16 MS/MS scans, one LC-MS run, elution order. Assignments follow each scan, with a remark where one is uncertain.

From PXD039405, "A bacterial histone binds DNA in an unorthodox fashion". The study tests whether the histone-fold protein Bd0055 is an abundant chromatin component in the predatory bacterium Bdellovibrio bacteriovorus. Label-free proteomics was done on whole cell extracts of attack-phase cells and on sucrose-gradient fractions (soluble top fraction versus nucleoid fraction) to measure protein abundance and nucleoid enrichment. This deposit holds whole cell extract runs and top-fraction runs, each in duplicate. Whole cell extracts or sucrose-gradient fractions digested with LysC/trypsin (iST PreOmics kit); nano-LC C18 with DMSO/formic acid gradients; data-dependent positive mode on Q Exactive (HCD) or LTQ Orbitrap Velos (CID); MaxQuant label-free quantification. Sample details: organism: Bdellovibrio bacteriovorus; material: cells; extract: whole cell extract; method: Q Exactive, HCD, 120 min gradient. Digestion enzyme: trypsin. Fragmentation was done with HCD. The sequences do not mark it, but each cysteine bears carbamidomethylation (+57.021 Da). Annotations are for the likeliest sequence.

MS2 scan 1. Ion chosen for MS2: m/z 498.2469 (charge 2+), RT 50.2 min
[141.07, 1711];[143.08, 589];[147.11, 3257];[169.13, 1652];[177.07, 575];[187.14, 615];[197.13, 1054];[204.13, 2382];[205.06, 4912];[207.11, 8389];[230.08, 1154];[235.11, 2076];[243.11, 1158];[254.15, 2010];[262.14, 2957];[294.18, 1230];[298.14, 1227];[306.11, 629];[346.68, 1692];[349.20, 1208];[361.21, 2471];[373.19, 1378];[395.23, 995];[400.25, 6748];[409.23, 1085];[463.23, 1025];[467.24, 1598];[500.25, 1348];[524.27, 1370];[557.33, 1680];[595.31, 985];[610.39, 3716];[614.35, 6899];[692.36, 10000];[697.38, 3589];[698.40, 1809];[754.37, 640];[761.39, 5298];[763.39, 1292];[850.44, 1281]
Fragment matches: 147.11 -> y1, 207.11 -> a2, 235.11 -> b2, 254.15 -> internal-GPV, 262.14 -> y2, 361.21 -> y3, 557.33 -> y5, 614.35 -> y6, 697.38 -> y7-CH4SO, 761.39 -> y7
Possible identities: {"AYM(+15.99)GPVVDK": "99%"}
Monoisotopic mass: 994.4794 Da; Bonds covered: 6 of 8
Further peaks fit a co-eluting peptide: M(+15.99)GTPAETFK, 2+, precursor 499.24. Ions: 205.06 -> b2, 294.18 -> y2, 306.11 -> b3, 395.23 -> y3, 524.27 -> y4, 595.31 -> y5, 692.36 -> y6

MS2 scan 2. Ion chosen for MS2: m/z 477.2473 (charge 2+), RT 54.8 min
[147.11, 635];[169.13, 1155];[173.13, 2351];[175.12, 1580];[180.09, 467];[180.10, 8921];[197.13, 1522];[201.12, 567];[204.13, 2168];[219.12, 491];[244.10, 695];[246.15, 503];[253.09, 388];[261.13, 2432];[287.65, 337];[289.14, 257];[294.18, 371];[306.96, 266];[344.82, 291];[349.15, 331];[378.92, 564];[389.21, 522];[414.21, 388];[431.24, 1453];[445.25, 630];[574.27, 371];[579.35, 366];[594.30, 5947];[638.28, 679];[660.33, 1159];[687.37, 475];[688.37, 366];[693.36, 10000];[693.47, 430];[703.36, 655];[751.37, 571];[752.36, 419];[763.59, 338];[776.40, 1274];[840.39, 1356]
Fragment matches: 175.12 -> y1, 197.13 -> b2-CH4SO, 246.15 -> y2, 261.13 -> b2, 289.14 -> y5-NH3++, 349.15 -> internal-YNA, 414.21 -> y4-NH3, 431.24 -> y4, 445.25 -> p-CH4SO++, 594.30 -> y5, 693.36 -> y6, 776.40 -> y7-CH4SO, 840.39 -> y7
Possible identities: {"LM(+15.99)VYNAAR": "99%"}
Monoisotopic mass: 952.4800 Da; Bonds covered: 6 of 7

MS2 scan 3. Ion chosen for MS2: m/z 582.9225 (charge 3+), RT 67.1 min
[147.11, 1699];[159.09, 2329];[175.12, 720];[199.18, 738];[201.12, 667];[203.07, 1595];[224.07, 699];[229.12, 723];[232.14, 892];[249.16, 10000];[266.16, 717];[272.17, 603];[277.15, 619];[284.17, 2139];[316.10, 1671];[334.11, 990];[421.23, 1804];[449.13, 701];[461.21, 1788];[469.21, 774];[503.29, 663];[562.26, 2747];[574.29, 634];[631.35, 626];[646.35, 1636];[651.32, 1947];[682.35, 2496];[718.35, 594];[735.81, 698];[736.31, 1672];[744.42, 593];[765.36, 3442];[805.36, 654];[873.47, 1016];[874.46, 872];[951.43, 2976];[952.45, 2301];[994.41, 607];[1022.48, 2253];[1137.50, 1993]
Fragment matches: 147.11 -> y1, 159.09 -> immonium W, 201.12 -> internal-LD-CO, 203.07 -> internal-DS, 229.12 -> internal-LD, 249.16 -> a2, 266.16 -> y2-H2O, 277.15 -> b2, 284.17 -> y2, 316.10 -> internal-DSM-H2O, 334.11 -> internal-DSM, 421.23 -> y3, 449.13 -> internal-DSMD, 461.21 -> b4-H2O, 651.32 -> y5, 735.81 -> y12++, 765.36 -> y6, 951.43 -> y7, 1022.48 -> y8, 1137.50 -> y9
Possible identities: {"YLDSMDAWNTEHHK": "99%"}
Monoisotopic mass: 1745.7468 Da; Bonds covered: 9 of 13; Protein's organism: Bdellovibrio bacteriovorus

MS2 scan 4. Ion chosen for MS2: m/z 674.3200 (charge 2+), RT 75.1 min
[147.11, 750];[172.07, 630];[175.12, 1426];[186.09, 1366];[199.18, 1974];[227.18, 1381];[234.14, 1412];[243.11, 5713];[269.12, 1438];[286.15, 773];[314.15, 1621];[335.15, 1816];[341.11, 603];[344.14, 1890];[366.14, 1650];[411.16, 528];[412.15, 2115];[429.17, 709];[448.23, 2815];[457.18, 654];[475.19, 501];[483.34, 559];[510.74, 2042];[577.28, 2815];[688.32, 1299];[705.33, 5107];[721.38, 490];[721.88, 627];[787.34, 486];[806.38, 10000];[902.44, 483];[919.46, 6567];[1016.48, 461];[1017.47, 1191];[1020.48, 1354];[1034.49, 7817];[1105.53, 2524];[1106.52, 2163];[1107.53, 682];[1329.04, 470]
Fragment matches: 172.07 -> internal-GN, 175.12 -> y1, 186.09 -> internal-NA, 243.11 -> b3, 286.15 -> a4, 314.15 -> b4, 335.15 -> y2, 411.16 -> b5-H2O, 412.15 -> b5-NH3, 429.17 -> b5, 448.23 -> y3, 577.28 -> y4, 705.33 -> y5, 806.38 -> y6, 902.44 -> y7-NH3, 919.46 -> y7, 1016.48 -> y8-H2O, 1017.47 -> y8-NH3, 1034.49 -> y8, 1105.53 -> y9
Possible identities: {"AGNADLTQELCR": "99%"}
Monoisotopic mass: 1346.6249 Da; Bonds covered: 9 of 11; Protein's organism: Bdellovibrio bacteriovorus

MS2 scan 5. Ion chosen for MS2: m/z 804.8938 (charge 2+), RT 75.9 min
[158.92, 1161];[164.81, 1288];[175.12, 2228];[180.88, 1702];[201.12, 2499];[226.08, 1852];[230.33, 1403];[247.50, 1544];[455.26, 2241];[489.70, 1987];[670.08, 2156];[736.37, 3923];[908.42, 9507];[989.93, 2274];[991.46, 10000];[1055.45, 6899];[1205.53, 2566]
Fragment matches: 175.12 -> y1, 455.26 -> b4, 736.37 -> y6, 908.42 -> y8, 991.46 -> y9-CH4SO, 1055.45 -> y9
Possible identities: {"VLQNVM(+15.99)GDGNNYLR": "90%"}
Monoisotopic mass: 1607.7726 Da; Bonds covered: 5 of 13; Protein's organism: Bdellovibrio bacteriovorus

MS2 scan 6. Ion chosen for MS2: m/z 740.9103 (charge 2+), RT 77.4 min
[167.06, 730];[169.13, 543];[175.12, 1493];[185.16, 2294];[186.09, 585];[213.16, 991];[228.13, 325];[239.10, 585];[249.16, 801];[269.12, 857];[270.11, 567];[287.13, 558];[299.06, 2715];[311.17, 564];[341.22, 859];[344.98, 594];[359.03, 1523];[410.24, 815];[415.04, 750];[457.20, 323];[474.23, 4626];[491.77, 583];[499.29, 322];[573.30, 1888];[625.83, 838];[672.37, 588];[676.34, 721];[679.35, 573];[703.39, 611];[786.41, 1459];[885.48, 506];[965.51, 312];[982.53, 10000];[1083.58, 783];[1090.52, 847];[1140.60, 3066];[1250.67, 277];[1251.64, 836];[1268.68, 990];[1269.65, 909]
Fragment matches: 175.12 -> y1, 185.16 -> a2, 186.09 -> internal-QG, 213.16 -> b2, 228.13 -> internal-VQ, 269.12 -> internal-QGT-H2O, 287.13 -> internal-QGT, 311.17 -> internal-PVN, 341.22 -> b3, 410.24 -> internal-PVNV, 457.20 -> y4-NH3, 474.23 -> y4, 491.77 -> y9++, 499.29 -> b5, 573.30 -> y5, 625.83 -> y12-H2O++, 672.37 -> y6, 786.41 -> y7, 885.48 -> y8, 965.51 -> y9-NH3, 982.53 -> y9, 1083.58 -> y10, 1140.60 -> y11, 1251.64 -> y12-NH3
Possible identities: {"IVQGTPVNVVPSDR": "99%"}
Monoisotopic mass: 1479.8045 Da; Bonds covered: 10 of 13; Protein's organism: Bdellovibrio bacteriovorus

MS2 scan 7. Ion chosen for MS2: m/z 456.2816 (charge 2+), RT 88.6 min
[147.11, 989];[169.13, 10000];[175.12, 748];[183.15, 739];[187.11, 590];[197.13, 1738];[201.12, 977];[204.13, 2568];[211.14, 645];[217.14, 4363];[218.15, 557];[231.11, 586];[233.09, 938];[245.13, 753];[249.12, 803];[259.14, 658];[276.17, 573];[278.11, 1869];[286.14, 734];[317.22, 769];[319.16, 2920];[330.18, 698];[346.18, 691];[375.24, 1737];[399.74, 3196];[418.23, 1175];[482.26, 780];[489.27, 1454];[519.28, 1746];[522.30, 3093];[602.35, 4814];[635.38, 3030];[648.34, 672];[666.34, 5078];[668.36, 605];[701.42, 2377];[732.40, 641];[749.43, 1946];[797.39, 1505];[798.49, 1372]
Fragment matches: 147.11 -> y1, 183.15 -> a2, 201.12 -> y2-NH3, 211.14 -> b2, 218.15 -> y2, 286.14 -> internal-LGD, 317.22 -> y3, 399.74 -> y8++, 482.26 -> internal-PVLGD, 489.27 -> y5, 602.35 -> y6, 701.42 -> y7
Possible identities: {"IPVLGDVAK": "99%"}
Monoisotopic mass: 910.5488 Da; Bonds covered: 7 of 8; Protein's organism: Bdellovibrio bacteriovorus
Further peaks fit a co-eluting peptide: YNLFVTR, 2+, precursor 456.75. Ions: 175.12 -> y1, 276.17 -> y2, 278.11 -> b2, 375.24 -> y3, 522.30 -> y4, 635.38 -> y5, 749.43 -> y6

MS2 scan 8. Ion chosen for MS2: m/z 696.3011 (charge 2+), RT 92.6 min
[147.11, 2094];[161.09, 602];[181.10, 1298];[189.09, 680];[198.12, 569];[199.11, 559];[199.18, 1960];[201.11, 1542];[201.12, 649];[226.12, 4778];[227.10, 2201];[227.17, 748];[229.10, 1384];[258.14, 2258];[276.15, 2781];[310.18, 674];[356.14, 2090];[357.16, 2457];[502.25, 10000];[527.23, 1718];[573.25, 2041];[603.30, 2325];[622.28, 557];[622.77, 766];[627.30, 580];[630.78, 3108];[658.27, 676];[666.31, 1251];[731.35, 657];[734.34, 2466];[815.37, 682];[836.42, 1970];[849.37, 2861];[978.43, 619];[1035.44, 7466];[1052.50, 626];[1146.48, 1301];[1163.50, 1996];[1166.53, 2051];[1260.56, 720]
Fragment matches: 147.11 -> y1, 181.10 -> internal-TP-H2O, 198.12 -> internal-PQ-CO, 199.11 -> internal-TP, 201.11 -> a2, 226.12 -> internal-PQ, 227.10 -> internal-PE, 229.10 -> b2, 258.14 -> y2-H2O, 276.15 -> y2, 356.14 -> internal-PEE, 357.16 -> b3, 502.25 -> y4, 527.23 -> internal-PQWD, 573.25 -> y9-H2O++, 603.30 -> y5, 630.78 -> y10++, 658.27 -> b5, 734.34 -> y6, 849.37 -> y7, 1035.44 -> y8, 1146.48 -> y9-NH3, 1163.50 -> y9, 1260.56 -> y10
Possible identities: {"MPQWDMTPEEK": "99%"}
Monoisotopic mass: 1390.5897 Da; Bonds covered: 9 of 10; Protein's organism: Bdellovibrio bacteriovorus

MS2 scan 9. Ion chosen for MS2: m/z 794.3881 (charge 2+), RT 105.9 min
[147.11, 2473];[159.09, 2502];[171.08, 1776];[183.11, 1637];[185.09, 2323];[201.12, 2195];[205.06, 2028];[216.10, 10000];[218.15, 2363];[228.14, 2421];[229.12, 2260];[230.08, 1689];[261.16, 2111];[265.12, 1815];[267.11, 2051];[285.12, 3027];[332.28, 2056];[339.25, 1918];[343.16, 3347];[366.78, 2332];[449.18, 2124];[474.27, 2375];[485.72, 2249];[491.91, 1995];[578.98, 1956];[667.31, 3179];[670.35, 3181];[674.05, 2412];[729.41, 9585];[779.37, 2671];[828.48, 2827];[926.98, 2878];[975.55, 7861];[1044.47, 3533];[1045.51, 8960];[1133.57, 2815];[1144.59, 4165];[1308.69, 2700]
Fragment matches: 147.11 -> y1, 216.10 -> b2, 285.12 -> b3-H2O, 729.41 -> y7, 828.48 -> y8, 975.55 -> y9
Possible identities: {"NTSYM(+15.99)FVTGPDVIK": "90%"}
Monoisotopic mass: 1586.7650 Da; Bonds covered: 5 of 13

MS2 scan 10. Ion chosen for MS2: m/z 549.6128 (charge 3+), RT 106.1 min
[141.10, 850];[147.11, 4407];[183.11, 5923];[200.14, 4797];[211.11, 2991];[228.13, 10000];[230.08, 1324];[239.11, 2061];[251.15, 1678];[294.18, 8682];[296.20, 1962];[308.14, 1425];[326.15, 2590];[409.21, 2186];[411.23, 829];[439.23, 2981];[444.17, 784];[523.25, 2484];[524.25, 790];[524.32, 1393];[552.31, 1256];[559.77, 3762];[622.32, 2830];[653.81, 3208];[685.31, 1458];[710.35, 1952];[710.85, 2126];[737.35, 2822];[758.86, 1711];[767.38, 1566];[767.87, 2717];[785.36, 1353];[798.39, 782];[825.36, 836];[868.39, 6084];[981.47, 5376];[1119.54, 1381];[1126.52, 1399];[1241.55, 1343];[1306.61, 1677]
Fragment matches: 147.11 -> y1, 200.14 -> a2, 211.11 -> b2-NH3, 228.13 -> b2, 230.08 -> internal-ND, 239.11 -> internal-TH, 251.15 -> internal-HL, 294.18 -> y2, 308.14 -> internal-STH-H2O, 326.15 -> internal-STH, 409.21 -> y3, 411.23 -> b4-NH3, 439.23 -> internal-ISTH, 444.17 -> internal-DVND, 523.25 -> y4, 559.77 -> y9++, 622.32 -> y5, 653.81 -> y11++, 710.35 -> y12++, 710.85 -> y12++ isotope, 737.35 -> y6, 758.86 -> y13-NH3++, 767.38 -> y13++, 767.87 -> y13++ isotope, 868.39 -> y7, 981.47 -> y8, 1306.61 -> y11
Possible identities: {"LNISTHLMDVNDFK": "99%"}
Monoisotopic mass: 1645.8134 Da; Bonds covered: 12 of 13; Protein's organism: Bdellovibrio bacteriovorus

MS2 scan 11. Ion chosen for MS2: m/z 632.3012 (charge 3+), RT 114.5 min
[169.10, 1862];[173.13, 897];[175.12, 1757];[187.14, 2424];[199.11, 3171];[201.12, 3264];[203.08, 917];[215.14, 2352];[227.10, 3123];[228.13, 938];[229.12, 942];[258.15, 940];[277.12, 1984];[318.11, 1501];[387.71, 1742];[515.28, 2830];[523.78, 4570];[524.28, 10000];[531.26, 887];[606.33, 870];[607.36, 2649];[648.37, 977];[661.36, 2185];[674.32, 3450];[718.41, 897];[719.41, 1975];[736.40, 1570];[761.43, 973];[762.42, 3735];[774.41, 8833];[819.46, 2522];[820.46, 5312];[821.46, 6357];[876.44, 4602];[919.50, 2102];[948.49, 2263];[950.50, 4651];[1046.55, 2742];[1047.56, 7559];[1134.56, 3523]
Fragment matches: 203.08 -> b2, 387.71 -> y7++, 606.33 -> y5, 774.41 -> y7
Possible identities: {"MAAEEIDM(+15.99)TLPAFSQPK": "60%"}

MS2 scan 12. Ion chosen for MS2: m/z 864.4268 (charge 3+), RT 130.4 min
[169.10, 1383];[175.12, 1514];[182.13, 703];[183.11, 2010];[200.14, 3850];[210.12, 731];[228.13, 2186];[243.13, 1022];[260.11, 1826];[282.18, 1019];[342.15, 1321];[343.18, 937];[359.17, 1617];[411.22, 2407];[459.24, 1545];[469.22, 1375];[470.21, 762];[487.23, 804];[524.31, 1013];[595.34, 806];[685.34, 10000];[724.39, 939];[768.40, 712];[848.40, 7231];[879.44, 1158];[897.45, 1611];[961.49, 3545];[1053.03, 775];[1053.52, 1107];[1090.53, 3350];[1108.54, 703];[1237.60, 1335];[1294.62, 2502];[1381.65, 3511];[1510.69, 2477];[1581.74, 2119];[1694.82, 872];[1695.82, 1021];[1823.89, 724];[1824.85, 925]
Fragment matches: 169.10 -> internal-PA, 175.12 -> y1, 200.14 -> a2, 210.12 -> b2-H2O, 228.13 -> b2, 243.13 -> internal-IE, 260.11 -> internal-MQ, 282.18 -> internal-PAI, 342.15 -> b3-NH3, 343.18 -> y5++, 359.17 -> b3, 411.22 -> internal-PAIE, 459.24 -> y3, 469.22 -> b4-H2O, 470.21 -> b4-NH3, 487.23 -> b4, 524.31 -> internal-PAIEL, 595.34 -> internal-PAIELA, 685.34 -> y5, 768.40 -> b7, 848.40 -> y6, 879.44 -> b8-H2O, 897.45 -> b8, 961.49 -> y7, 1053.03 -> y18++, 1090.53 -> y8, 1108.54 -> y19-NH3++, 1237.60 -> y9, 1294.62 -> y10, 1381.65 -> y11, 1510.69 -> y12, 1581.74 -> y13, 1694.82 -> y14, 1695.82 -> y14 isotope
Possible identities: {"QVMQPAIELAESGFEIYPEFHR": "99%"}
Monoisotopic mass: 2590.2526 Da; Bonds covered: 16 of 21; Protein's organism: Bdellovibrio bacteriovorus

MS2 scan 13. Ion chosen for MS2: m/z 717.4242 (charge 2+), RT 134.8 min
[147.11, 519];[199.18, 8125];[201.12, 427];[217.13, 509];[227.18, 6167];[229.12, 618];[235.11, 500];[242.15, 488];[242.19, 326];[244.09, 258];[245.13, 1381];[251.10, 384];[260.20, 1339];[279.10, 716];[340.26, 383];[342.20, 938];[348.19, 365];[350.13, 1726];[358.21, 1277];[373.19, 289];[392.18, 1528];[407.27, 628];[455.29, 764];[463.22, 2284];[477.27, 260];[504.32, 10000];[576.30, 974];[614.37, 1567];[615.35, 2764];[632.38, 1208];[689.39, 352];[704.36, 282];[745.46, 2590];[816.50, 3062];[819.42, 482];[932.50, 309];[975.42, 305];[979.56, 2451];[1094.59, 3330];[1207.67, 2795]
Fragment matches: 147.11 -> y1, 199.18 -> a2, 201.12 -> internal-LD-CO, 217.13 -> internal-PF-CO, 227.18 -> b2, 229.12 -> internal-LD, 235.11 -> internal-YA, 242.15 -> internal-IQ, 242.19 -> y2-H2O, 245.13 -> internal-PF, 251.10 -> internal-DY-CO, 260.20 -> y2, 279.10 -> internal-DY, 340.26 -> b3, 342.20 -> internal-LLD, 348.19 -> internal-YAI, 350.13 -> internal-DYA, 358.21 -> internal-PFL, 373.19 -> internal-QPF, 392.18 -> internal-LDY, 407.27 -> y3, 455.29 -> b4, 463.22 -> internal-LDYA, 504.32 -> y4, 615.35 -> y5-NH3, 632.38 -> y5, 689.39 -> b6, 745.46 -> y6, 816.50 -> y7, 979.56 -> y8, 1094.59 -> y9, 1207.67 -> y10
Possible identities: {"LLLDYAIQPFLK": "99%"}
Monoisotopic mass: 1432.8330 Da; Bonds covered: 10 of 11
Further peaks fit a co-eluting peptide: AGDVEM(+15.99)LQDMILSATNEAVK, 3+, precursor 717.68. Ions: 244.09 -> b3, 819.42 -> y8, 932.50 -> y9, 975.42 -> b9

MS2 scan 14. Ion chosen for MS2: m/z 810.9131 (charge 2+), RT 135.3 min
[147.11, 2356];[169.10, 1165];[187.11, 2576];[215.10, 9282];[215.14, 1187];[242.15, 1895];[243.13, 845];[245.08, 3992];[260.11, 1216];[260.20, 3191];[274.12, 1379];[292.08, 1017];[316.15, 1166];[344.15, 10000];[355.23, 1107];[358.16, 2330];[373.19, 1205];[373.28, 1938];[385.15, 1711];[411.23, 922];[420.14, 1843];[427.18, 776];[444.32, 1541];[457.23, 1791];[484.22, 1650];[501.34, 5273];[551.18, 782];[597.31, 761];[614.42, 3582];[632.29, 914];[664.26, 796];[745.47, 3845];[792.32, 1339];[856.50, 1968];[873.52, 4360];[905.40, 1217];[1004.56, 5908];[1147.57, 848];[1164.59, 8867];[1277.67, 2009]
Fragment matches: 147.11 -> y1, 187.11 -> a2, 215.10 -> b2, 215.14 -> internal-EL-CO, 242.15 -> internal-LGA, 243.13 -> internal-EL, 245.08 -> internal-DE, 260.11 -> internal-MQ, 260.20 -> y2, 274.12 -> internal-LC, 292.08 -> internal-CM, 316.15 -> a3, 344.15 -> b3, 355.23 -> internal-LGAI, 358.16 -> internal-DEL, 373.19 -> internal-QML, 373.28 -> y3, 420.14 -> internal-CMQ, 444.32 -> y4, 457.23 -> b4, 501.34 -> y5, 551.18 -> internal-CMQM, 614.42 -> y6, 745.47 -> y7, 856.50 -> y8-NH3, 873.52 -> y8, 1004.56 -> y9, 1147.57 -> y10-NH3, 1164.59 -> y10, 1277.67 -> y11
Possible identities: {"VDELCMQMLGAILK": "99%"}
Monoisotopic mass: 1619.8085 Da; Bonds covered: 12 of 13; Protein's organism: Bdellovibrio bacteriovorus

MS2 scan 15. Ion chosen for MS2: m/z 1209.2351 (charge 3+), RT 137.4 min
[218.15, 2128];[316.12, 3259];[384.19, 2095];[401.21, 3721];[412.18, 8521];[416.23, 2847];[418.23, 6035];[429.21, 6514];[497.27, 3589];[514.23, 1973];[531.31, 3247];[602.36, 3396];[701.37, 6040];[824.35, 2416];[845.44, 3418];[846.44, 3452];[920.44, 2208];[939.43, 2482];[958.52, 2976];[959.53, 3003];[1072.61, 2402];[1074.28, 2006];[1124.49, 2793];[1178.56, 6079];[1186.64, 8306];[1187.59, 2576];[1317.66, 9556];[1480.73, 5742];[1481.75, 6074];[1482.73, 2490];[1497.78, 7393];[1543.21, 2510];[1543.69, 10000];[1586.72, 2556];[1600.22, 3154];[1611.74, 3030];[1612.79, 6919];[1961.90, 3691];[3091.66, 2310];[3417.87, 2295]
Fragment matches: 218.15 -> y2, 316.12 -> b4, 401.21 -> a5, 412.18 -> b5-NH3, 418.23 -> y4, 429.21 -> b5, 531.31 -> y5, 602.36 -> y6, 845.44 -> y8, 958.52 -> y9, 959.53 -> y9 isotope, 1186.64 -> y11, 1317.66 -> y12, 1480.73 -> y13, 1481.75 -> y13 isotope
Possible identities: {"GSGNILGEEQSGHVNSVGYEMYMDLLNEALAEAK": "90%"}
Monoisotopic mass: 3624.6712 Da; Bonds covered: 11 of 33; Protein's organism: Bdellovibrio bacteriovorus

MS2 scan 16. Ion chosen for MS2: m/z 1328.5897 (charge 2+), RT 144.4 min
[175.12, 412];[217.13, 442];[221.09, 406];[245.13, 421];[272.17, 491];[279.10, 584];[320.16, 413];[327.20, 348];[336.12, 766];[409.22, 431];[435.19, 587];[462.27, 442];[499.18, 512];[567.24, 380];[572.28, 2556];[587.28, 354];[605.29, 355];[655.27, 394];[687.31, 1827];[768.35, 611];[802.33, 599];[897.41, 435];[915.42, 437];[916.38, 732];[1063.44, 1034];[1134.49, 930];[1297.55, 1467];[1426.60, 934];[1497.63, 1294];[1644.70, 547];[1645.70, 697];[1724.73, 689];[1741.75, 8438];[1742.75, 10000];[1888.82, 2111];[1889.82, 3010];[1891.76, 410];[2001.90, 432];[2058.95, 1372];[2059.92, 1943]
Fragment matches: 175.12 -> y1, 217.13 -> internal-FP-CO, 221.09 -> internal-YG, 245.13 -> internal-FP, 279.10 -> b2, 320.16 -> internal-YGV, 327.20 -> internal-GVGL, 336.12 -> internal-DYG, 409.22 -> y3, 435.19 -> internal-DYGV, 499.18 -> b4, 572.28 -> y4, 655.27 -> b6, 687.31 -> y5, 768.35 -> b7, 802.33 -> y6, 897.41 -> b8-H2O, 915.42 -> b8, 916.38 -> y7, 1063.44 -> y8, 1134.49 -> y9, 1297.55 -> y10, 1426.60 -> y11, 1497.63 -> y12, 1644.70 -> y13, 1645.70 -> y13 isotope, 1724.73 -> y14-NH3, 1741.75 -> y14, 1742.75 -> y14 isotope, 1888.82 -> y15, 1889.82 -> y15 isotope, 2001.90 -> y16, 2058.95 -> y17
Possible identities: {"YDYGVGLFPFAEYAFNDDYSFR": "98%"}
Monoisotopic mass: 2655.1594 Da; Bonds covered: 18 of 21; Protein's organism: Bdellovibrio bacteriovorus